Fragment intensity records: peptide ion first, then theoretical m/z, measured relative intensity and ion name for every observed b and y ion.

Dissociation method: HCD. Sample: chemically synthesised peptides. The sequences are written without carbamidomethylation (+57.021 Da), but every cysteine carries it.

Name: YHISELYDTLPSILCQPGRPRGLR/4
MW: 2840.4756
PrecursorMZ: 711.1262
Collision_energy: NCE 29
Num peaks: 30
175.119 2 y1
301.130 39 b2
414.214 17 b3
501.246 3 b4
511.235 3 b8²⁺
536.303 45 y14³⁺
561.759 6 b9²⁺
573.998 3 y15³⁺
598.825 2 y10²⁺
607.681 3 y16³⁺
630.288 4 b5
646.023 1 y17³⁺
655.367 5 y11²⁺
700.377 4 y18³⁺
738.072 4 y19³⁺
743.372 12 b6
755.425 8 y13²⁺
781.086 3 y20³⁺
803.952 100 y14²⁺
810.097 20 y21³⁺
847.792 20 y22³⁺
860.494 7 y15²⁺
906.436 5 b7
911.017 8 y16²⁺
968.531 10 y17²⁺
1021.463 5 b8
1050.063 8 y18²⁺
1106.605 2 y19²⁺
1122.510 9 b9
1235.594 3 b10

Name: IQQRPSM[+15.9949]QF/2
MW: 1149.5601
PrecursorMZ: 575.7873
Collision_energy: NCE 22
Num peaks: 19
166.086 5 y1
242.150 67 b2
294.145 20 y2
370.208 10 b3
429.219 9 b7²⁺
441.180 5 y3
455.216 3 y7²⁺
493.248 96 b8²⁺
519.245 36 y8²⁺
526.310 58 b4
528.212 2 y4
623.362 1 b5
625.265 51 y5
710.394 6 b6
781.366 21 y6
857.430 40 b7
909.425 100 y7
985.488 7 b8
1037.483 7 y8

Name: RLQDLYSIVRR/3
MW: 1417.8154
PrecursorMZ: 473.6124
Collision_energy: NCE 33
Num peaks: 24
175.119 37 y1
215.648 1 y3²⁺
257.143 2 b4²⁺
270.192 6 b2
272.190 5 y4²⁺
315.706 7 y5²⁺
331.220 4 y2
397.238 9 y6²⁺
398.251 6 b3
430.288 12 y3
438.732 2 b7²⁺
453.780 72 y7²⁺
511.293 5 y8²⁺
513.278 100 b4
543.373 5 y4
575.322 10 y9²⁺
622.859 14 b10²⁺
626.362 46 b5
630.405 15 y5
631.864 41 y10²⁺
789.425 10 b6
793.468 5 y6
876.457 11 b7
989.541 2 b8

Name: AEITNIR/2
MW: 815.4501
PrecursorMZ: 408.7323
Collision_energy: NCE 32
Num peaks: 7
175.119 13 y1
201.087 34 b2
288.203 7 y2
402.246 16 y3
503.294 77 y4
616.378 100 y5
745.420 10 y6